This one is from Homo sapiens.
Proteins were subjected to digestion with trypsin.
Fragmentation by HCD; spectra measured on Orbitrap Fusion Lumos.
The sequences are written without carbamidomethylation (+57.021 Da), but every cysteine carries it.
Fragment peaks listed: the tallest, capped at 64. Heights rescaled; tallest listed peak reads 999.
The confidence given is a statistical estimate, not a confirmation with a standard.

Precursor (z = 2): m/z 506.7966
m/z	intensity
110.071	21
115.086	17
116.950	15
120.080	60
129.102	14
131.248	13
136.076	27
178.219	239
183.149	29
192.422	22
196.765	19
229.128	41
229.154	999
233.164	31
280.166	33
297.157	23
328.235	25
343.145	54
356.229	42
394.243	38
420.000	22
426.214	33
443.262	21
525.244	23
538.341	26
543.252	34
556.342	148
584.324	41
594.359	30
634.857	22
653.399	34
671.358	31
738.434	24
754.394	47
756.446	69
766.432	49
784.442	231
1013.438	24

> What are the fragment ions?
{"229.154": "y2", "328.235": "a2", "356.229": "b2", "443.262": "b3", "556.342": "b4", "653.399": "b5", "756.446": "a6", "766.432": "b6-H2O", "784.442": "b6"}

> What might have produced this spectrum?
K[GG]LSLPMPI - almost certain, 99%

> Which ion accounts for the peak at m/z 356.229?
The peak at m/z 356.229 is the ion b2, which here means the first 2 residues (KL), charge 1+.